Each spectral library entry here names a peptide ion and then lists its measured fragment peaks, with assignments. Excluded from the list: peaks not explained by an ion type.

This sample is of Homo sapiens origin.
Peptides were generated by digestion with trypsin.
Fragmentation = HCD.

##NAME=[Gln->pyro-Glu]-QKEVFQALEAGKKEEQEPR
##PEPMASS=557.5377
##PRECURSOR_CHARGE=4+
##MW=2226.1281
<peak mz="120.080" i="88"/> <imm(F)>
<peak mz="157.133" i="10"/> <int AL-CO>
<peak mz="175.119" i="21"/> <y1>
<peak mz="185.128" i="11"/> <int AL>
<peak mz="186.123" i="37"/> <int GK>
<peak mz="240.134" i="29"/> <b2>
<peak mz="255.144" i="11"/> <y2-NH3>
<peak mz="272.170" i="100"/> <y2>
<peak mz="276.133" i="21"/> <int FQ>
<peak mz="351.166" i="18"/> <b3-H2O>
<peak mz="369.174" i="30"/> <b3>
<peak mz="401.214" i="6"/> <y3>
<peak mz="440.250" i="18"/> <a4>
<peak mz="458.227" i="14"/> <y7^2>
<peak mz="468.243" i="53"/> <b4>
<peak mz="522.277" i="14"/> <y8^2>
<peak mz="529.271" i="20"/> <y4>
<peak mz="550.785" i="31"/> <y9^2>
<peak mz="586.304" i="85"/> <y10^2>
<peak mz="587.318" i="16"/> <a5>
<peak mz="615.310" i="48"/> <b5>
<peak mz="641.820" i="51"/> <y11-H2O^2>
<peak mz="650.825" i="71"/> <y11^2>
<peak mz="658.313" i="33"/> <y5>
<peak mz="707.366" i="47"/> <y12^2>
<peak mz="733.881" i="7"/> <y13-H2O^2>
<peak mz="742.885" i="48"/> <y13^2>
<peak mz="787.353" i="59"/> <y6>
<peak mz="797.385" i="13"/> <b7-NH3>
<peak mz="798.403" i="27"/> <y14-NH3^2>
<peak mz="806.916" i="12"/> <y14^2>
<peak mz="814.404" i="23"/> <b7>
<peak mz="910.466" i="18"/> <b8-NH3>
<peak mz="915.450" i="53"/> <y7>
<peak mz="1100.574" i="20"/> <y9>
Estimated confidence: high

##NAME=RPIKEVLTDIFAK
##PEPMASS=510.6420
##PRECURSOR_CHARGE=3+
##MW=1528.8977
<peak mz="120.082" i="85"/> <imm(F)>
<peak mz="129.103" i="64"/> <y1-H2O>
<peak mz="130.087" i="46"/> <y1-NH3>
<peak mz="147.113" i="21"/> <y1>
<peak mz="183.114" i="7"/> <y3^2>
<peak mz="200.139" i="12"/> <y2-H2O>
<peak mz="201.124" i="16"/> <y2-NH3>
<peak mz="215.140" i="11"/> <int LT>
<peak mz="218.150" i="17"/> <y2>
<peak mz="254.162" i="14"/> <b2>
<peak mz="365.218" i="18"/> <y3>
<peak mz="367.247" i="42"/> <b3>
<peak mz="478.305" i="36"/> <y4>
<peak mz="495.343" i="51"/> <b4>
<peak mz="593.338" i="22"/> <y5>
<peak mz="624.384" i="18"/> <b5>
<peak mz="694.382" i="100"/> <y6>
<peak mz="807.470" i="50"/> <y7>
Estimated confidence: high

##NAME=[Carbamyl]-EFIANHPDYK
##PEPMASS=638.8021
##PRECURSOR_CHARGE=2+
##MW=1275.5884
<peak mz="120.081" i="23"/> <imm(F)>
<peak mz="129.102" i="23"/> <y1-H2O>
<peak mz="130.086" i="12"/> <y1-NH3>
<peak mz="136.076" i="9"/> <imm(Y)>
<peak mz="145.061" i="26"/> <a1>
<peak mz="147.113" i="31"/> <y1>
<peak mz="157.134" i="4"/> <int IA-CO>
<peak mz="173.056" i="100"/> <b1>
<peak mz="185.128" i="3"/> <int IA>
<peak mz="213.087" i="11"/> <int PD>
<peak mz="224.114" i="6"/> <int NH-CO>
<peak mz="233.165" i="18"/> <int FI-CO>
<peak mz="235.119" i="7"/> <int HP>
<peak mz="252.109" i="9"/> <int NH>
<peak mz="261.159" i="5"/> <int FI>
<peak mz="292.129" i="4"/> <a2>
<peak mz="292.166" i="7"/> <y2-H2O>
<peak mz="299.172" i="4"/> <int IAN>
<peak mz="310.176" i="73"/> <y2>
<peak mz="320.124" i="54"/> <b2>
<peak mz="323.146" i="22"/> <int ANH>
<peak mz="332.197" i="2"/> <int FIA>
<peak mz="350.146" i="5"/> <int HPD>
<peak mz="376.150" i="9"/> <int PDY>
<peak mz="405.214" i="3"/> <a3>
<peak mz="420.202" i="2"/> <int ANHP>
<peak mz="422.701" i="4"/> <y7^2>
<peak mz="425.203" i="11"/> <y3>
<peak mz="433.208" i="18"/> <b3>
<peak mz="436.231" i="8"/> <int IANH>
<peak mz="464.189" i="4"/> <int NHPD>
<peak mz="479.242" i="4"/> <y8^2>
<peak mz="504.246" i="12"/> <b4>
<peak mz="513.210" i="3"/> <int HPDY>
<peak mz="522.256" i="86"/> <y4>
<peak mz="641.305" i="13"/> <y5-H2O>
<peak mz="659.316" i="16"/> <y5>
<peak mz="738.323" i="3"/> <b6-NH3>
<peak mz="755.350" i="4"/> <b6>
<peak mz="756.333" i="7"/> <y6-NH3>
<peak mz="773.359" i="16"/> <y6>
<peak mz="826.384" i="4"/> <y7-H2O>
<peak mz="827.370" i="8"/> <y7-NH3>
<peak mz="844.395" i="63"/> <y7>
<peak mz="940.457" i="3"/> <y8-NH3>
<peak mz="950.404" i="3"/> <b8-NH3>
<peak mz="957.480" i="22"/> <y8>
<peak mz="967.426" i="4"/> <b8>
<peak mz="1104.549" i="8"/> <y9>
Estimated confidence: high